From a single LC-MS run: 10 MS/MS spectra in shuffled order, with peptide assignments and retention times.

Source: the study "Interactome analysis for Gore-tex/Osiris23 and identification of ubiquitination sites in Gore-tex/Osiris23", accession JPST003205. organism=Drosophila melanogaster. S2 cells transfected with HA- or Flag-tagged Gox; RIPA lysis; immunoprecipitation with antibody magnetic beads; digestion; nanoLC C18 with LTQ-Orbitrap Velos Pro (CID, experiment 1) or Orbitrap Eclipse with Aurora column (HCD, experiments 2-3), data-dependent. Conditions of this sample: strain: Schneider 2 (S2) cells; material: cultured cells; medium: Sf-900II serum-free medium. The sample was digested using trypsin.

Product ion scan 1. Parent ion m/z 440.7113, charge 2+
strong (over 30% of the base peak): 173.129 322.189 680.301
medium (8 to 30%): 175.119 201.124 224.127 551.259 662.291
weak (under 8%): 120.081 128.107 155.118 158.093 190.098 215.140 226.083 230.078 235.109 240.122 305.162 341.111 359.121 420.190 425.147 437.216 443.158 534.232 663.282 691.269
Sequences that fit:
1. SIENDFR (prob. 99%)
Fragment annotation:
- a2+, 173.13
- y2+, 322.19
- y5+, 680.30
- y4+, 551.26
- y1+, 175.12
- b2+, 201.12
- y5-H2O+, 662.29
- y5-NH3+, 663.28
- y2-NH3+, 305.16
- imm F, 120.08
- int(END-H2O), 341.11
- y3+, 437.22
- y1-NH3+, 158.09
- y4-NH3+, 534.23
- int(END), 359.12
- y3-NH3+, 420.19
- int(ND), 230.08
Retention time: 24.3 min

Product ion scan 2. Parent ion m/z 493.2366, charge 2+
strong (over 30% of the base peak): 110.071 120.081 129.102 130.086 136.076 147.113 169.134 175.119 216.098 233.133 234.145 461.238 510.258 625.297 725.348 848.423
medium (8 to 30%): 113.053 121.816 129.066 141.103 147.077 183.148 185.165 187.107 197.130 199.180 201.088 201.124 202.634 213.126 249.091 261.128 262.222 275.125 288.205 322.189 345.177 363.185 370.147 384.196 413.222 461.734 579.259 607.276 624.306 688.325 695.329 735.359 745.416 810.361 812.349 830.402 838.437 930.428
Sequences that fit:
1. M(+15.99)LTNFESK (prob. 99%)
Fragment annotation:
- a2+, 233.13
- y1-H2O+, 129.10
- y2+, 234.15
- y6+, 725.35
- y1+, 147.11
- precursor-CH4SO++, 461.24
- y1-NH3+, 130.09
- imm F, 120.08
- y4+, 510.26
- y5+, 624.31
- y3-H2O+, 345.18
- b2-CH4SO+, 197.13
- y7+, 838.44
- y3+, 363.19
- b2+, 261.13
- y5-NH3+, 607.28
Retention time: 22.1 min

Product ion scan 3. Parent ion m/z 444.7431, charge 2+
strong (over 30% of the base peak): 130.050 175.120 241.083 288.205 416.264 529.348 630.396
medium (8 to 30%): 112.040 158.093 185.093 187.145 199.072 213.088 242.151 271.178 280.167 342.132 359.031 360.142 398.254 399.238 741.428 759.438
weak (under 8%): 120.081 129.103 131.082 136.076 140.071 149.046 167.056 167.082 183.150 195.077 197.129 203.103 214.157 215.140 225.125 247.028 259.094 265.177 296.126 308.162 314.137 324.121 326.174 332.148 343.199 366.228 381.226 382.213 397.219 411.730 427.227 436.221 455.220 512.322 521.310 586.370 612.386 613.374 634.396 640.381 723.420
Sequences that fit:
1. (+42.01)-SETLQLR (prob. 99%)
Fragment annotation:
- y5+, 630.40
- y3+, 416.26
- y4+, 529.35
- y1+, 175.12
- y2+, 288.21
- b1+, 130.05
- b2-H2O+, 241.08
- y6-H2O+, 741.43
- y3-NH3+, 399.24
- b3-H2O+, 342.13
- y6+, 759.44
- int(TL-CO), 187.15
- int(LQ), 242.15
- y2-NH3+, 271.18
- y1-NH3+, 158.09
- b3+, 360.14
- y3-H2O+, 398.25
- int(TLQ), 343.20
- b2+, 259.09
- y4-NH3+, 512.32
- y5-H2O+, 612.39
- int(TL), 215.14
- int(TL-H2O), 197.13
- y5-NH3+, 613.37
- int(LQ-CO), 214.16
- y4++, 265.18
- b4-H2O+, 455.22
- a3+, 332.15
Retention time: 30.0 min

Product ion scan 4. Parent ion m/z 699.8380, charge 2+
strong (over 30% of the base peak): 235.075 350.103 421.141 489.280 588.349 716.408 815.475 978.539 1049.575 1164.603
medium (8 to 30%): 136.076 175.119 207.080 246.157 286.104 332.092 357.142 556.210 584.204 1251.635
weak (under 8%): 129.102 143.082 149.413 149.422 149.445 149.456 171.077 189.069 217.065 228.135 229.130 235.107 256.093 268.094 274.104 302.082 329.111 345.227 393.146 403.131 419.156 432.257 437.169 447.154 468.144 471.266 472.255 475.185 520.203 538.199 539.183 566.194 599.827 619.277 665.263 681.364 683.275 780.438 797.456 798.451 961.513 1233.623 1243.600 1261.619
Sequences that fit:
1. M(+15.99)SDAYVQVGSVAR (prob. 99%)
Fragment annotation:
- y8+, 815.48
- y7+, 716.41
- y9+, 978.54
- y5+, 489.28
- y10+, 1049.58
- y6+, 588.35
- b3+, 350.10
- b2+, 235.08
- b4+, 421.14
- y11+, 1164.60
- y1+, 175.12
- imm Y, 136.08
- y12+, 1251.64
- a2+, 207.08
- b5+, 584.20
- b4-CH4SO+, 357.14
- y2+, 246.16
- b3-H2O+, 332.09
- b3-CH4SO+, 286.10
- a5+, 556.21
- y4+, 432.26
- b4-H2O+, 403.13
- int(SDA), 274.10
- b2-CH4SO+, 171.08
- int(VQ), 228.14
- b5-CH4SO+, 520.20
- y3+, 345.23
- b5-H2O+, 566.19
- int(SDA-H2O), 256.09
- int(SDAY), 437.17
- a4+, 393.15
- b6+, 683.28
- b6-CH4SO+, 619.28
- b2-H2O+, 217.07
- y5-NH3+, 472.26
- y2-NH3+, 229.13
- y9-NH3+, 961.51
- y8-NH3+, 798.45
- int(AY), 235.11
- b6-H2O+, 665.26
- y12-H2O+, 1233.62
- y5-H2O+, 471.27
Retention time: 26.5 min

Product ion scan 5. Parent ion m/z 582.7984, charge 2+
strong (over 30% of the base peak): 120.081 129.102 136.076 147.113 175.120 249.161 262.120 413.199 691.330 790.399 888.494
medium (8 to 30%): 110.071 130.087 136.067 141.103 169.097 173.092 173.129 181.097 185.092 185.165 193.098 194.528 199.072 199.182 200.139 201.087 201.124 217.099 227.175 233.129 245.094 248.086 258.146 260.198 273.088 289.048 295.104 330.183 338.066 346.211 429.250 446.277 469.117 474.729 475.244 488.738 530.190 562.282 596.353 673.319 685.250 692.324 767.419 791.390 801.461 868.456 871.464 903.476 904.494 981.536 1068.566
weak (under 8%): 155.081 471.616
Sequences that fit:
1. FNIVESEAQK (prob. 99%)
Fragment annotation:
- imm F, 120.08
- y7+, 790.40
- b2+, 262.12
- y1-H2O+, 129.10
- y6+, 691.33
- y1+, 147.11
- y1-NH3+, 130.09
- y8+, 903.48
- b2-NH3+, 245.09
- y3+, 346.21
- b6-NH3+, 673.32
- y2-NH3+, 258.15
- y5+, 562.28
Retention time: 27.1 min

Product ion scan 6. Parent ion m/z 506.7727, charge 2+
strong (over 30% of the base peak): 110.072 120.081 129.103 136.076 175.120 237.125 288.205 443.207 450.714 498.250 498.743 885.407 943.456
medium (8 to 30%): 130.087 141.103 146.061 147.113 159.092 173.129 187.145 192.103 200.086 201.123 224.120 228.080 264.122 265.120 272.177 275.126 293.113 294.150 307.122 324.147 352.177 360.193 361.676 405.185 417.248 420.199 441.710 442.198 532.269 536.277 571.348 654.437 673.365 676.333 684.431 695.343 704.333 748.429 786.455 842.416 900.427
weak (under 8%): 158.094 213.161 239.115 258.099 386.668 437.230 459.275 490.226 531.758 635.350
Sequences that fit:
1. YTLVLEM(+15.99)K (prob. 99%)
Fragment annotation:
- imm Y, 136.08
- y1-H2O+, 129.10
- a2+, 237.13
- y1+, 147.11
- b2+, 265.12
- y6+, 748.43
- y4+, 536.28
- y2+, 294.15
- y6-CH4SO+, 684.43
- y1-NH3+, 130.09
- y5-CH4SO+, 571.35
- b3-H2O+, 360.19
- y3-H2O+, 405.19
- y5+, 635.35
Retention time: 30.4 min

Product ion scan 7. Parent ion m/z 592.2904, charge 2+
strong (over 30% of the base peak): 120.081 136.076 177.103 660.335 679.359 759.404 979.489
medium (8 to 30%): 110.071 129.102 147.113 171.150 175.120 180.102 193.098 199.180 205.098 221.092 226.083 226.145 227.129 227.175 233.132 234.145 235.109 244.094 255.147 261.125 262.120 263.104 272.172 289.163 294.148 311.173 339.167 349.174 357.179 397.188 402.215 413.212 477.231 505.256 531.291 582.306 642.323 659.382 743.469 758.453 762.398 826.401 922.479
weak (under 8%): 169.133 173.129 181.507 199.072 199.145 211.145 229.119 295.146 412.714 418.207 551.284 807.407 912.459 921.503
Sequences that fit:
1. GFGYVELENR (prob. 99%)
Fragment annotation:
- y6+, 759.40
- y8+, 979.49
- y5+, 660.34
- a2+, 177.10
- imm F, 120.08
- imm Y, 136.08
- b2+, 205.10
- int(EN), 244.09
- y4+, 531.29
- int(LEN-H2O), 339.17
- y2+, 289.16
- b3+, 262.12
- int(GY-CO), 193.10
- y1+, 175.12
- int(EN-H2O), 226.08
- int(LEN), 357.18
- int(GY), 221.09
- y5-H2O+, 642.32
- y3+, 418.21
- int(VE), 229.12
Retention time: 32.1 min

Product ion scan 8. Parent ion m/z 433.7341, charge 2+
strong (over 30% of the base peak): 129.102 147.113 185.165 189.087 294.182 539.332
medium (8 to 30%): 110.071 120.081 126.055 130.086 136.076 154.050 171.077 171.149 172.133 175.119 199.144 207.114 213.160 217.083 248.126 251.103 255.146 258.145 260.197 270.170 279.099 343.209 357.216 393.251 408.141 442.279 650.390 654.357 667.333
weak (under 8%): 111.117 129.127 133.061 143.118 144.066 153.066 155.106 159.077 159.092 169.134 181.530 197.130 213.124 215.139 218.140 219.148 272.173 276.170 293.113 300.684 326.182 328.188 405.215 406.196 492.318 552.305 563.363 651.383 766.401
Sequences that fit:
1. SESAVVFK (prob. 99%)
Fragment annotation:
- a2+, 189.09
- y1+, 147.11
- y2+, 294.18
- y1-H2O+, 129.10
- int(SAV), 258.15
- imm F, 120.08
- y6+, 650.39
- b2+, 217.08
- y3+, 393.25
- int(SAVV), 357.22
- y1-NH3+, 130.09
- y2-H2O+, 276.17
- y4+, 492.32
- y5+, 563.36
Retention time: 24.6 min

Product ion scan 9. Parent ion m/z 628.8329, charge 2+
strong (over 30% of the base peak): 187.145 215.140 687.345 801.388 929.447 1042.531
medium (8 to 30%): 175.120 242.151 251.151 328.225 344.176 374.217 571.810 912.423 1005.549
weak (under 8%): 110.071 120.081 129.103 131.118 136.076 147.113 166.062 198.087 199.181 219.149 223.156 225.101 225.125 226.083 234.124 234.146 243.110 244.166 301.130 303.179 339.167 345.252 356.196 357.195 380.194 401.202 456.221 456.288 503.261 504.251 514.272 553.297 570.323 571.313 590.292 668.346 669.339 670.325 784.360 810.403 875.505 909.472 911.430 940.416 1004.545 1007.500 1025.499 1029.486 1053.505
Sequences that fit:
1. TIIQNPSEAQR (prob. 99%)
Fragment annotation:
- y6+, 687.35
- a2+, 187.15
- y7+, 801.39
- y8+, 929.45
- b2+, 215.14
- y9+, 1042.53
- int(IQ), 242.15
- y8-NH3+, 912.42
- y3+, 374.22
- y1+, 175.12
- b3+, 328.23
- y6++, 344.18
- int(QN), 243.11
- y7-NH3+, 784.36
- y5+, 590.29
- int(IQN), 356.20
- y8-H2O++, 456.22
- y8-H2O+, 911.43
- y6-NH3+, 670.33
- y6-H2O+, 669.34
- y4+, 503.26
- b4+, 456.29
- b5-NH3+, 553.30
- y2+, 303.18
- y9-NH3+, 1025.50
- y7++, 401.20
- b5+, 570.32
Retention time: 21.7 min

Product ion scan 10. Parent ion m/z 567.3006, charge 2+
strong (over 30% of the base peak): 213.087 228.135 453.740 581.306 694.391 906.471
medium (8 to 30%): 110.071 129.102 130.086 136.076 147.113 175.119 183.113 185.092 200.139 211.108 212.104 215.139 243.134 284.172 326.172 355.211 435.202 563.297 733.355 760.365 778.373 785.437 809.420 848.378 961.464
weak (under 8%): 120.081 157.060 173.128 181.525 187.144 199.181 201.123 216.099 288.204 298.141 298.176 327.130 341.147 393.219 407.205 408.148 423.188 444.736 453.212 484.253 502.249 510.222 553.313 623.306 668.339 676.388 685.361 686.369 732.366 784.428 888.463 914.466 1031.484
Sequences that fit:
1. INPDIPEAHK (prob. 99%)
Fragment annotation:
- y5+, 581.31
- y8+, 906.47
- int(PD), 213.09
- y8++, 453.74
- y6+, 694.39
- b2+, 228.14
- y7+, 809.42
- b2-NH3+, 211.11
- y1-H2O+, 129.10
- imm H, 110.07
- int(PDI), 326.17
- y2+, 284.17
- y3+, 355.21
- a2+, 200.14
- int(PEAH), 435.20
- y1+, 147.11
- y5-H2O+, 563.30
- int(PD-CO), 185.09
- int(NP), 212.10
- y1-NH3+, 130.09
- y8-H2O+, 888.46
- int(PDIPEA), 623.31
- int(NPD), 327.13
- int(PEA), 298.14
- y9-NH3++, 502.25
- y8-H2O++, 444.74
- b4-NH3+, 423.19
- y4+, 484.25
Retention time: 21.3 min